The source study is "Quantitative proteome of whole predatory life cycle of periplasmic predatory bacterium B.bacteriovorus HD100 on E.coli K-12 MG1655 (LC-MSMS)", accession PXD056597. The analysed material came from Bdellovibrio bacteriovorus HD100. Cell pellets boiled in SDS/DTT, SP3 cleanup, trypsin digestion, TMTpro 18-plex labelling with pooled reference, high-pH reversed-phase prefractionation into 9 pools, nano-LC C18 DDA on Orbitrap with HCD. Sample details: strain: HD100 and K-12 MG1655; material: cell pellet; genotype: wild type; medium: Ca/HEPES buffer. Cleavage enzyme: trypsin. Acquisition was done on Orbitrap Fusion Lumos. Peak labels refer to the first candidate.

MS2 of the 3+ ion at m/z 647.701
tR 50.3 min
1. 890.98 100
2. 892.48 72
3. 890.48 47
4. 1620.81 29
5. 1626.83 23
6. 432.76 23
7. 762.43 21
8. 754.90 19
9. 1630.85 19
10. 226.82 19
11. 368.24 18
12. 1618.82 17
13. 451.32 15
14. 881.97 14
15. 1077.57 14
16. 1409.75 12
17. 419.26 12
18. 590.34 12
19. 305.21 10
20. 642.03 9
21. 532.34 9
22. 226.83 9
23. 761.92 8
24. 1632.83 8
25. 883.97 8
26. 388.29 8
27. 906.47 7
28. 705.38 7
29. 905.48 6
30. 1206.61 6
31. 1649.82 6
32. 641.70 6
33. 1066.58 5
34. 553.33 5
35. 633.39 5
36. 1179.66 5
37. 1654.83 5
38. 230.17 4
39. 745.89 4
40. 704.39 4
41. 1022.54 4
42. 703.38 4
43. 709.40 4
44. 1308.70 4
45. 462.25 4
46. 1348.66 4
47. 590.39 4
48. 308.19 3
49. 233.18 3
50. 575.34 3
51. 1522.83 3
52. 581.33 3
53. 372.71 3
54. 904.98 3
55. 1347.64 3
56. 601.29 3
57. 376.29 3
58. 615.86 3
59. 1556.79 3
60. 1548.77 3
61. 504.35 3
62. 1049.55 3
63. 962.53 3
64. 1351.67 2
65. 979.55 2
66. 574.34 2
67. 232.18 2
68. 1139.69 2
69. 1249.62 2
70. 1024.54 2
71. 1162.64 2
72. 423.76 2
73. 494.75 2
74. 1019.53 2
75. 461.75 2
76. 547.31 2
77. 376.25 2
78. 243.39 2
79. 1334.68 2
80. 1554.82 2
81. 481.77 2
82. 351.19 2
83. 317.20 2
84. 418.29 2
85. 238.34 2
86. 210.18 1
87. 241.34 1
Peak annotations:
451.32,y1+ +K(tmtpro)
368.24,y3++ +QR
432.76,y4++ +E
979.55,y5+ +D
1066.58,y6+ +S
1179.66,y7+ +L
590.34,y7++
1308.70,y8+ +E
1409.75,y9+ +T
705.38,y9++
1522.83,y10+ +I
761.92,y10++
419.26,b1+ +(tmtpro)-N
532.34,b2+ +I
633.39,b3+ +T
762.43,b4+ +E
1077.57,b7+ +LSD
1206.61,b8+ +E
1334.68,b9+ +Q
745.89,b10++ +R
590.39,y2-NH3+
423.76,y4-H2O++
481.77,y5-NH3++
1049.55,y6-NH3+
1162.64,y7-NH3+
581.33,y7-H2O++
504.35,a2+
641.70,precursor-H2O+++
642.03,precursor-NH3+++
305.21,whole tag
Peptide call: (tmtpro)-NITELSDEQRK(tmtpro) - very high, 99%
Modifications: a TMTpro tag on the N-terminus and a TMTpro tag on K11
Chemical formula: C70[13C]14H143N19[15N]4O28
Calculated monoisotopic mass: 1940.0824 Da
Share of listed intensity explained: 31%
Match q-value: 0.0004
Protein: Probable transcriptional regulatory protein Bd1964 (Bd1964, P62033)
Taxon: Bdellovibrio bacteriovorus
Precursor neutral mass: 1940.081 Da
Residues whose order the peaks leave open: none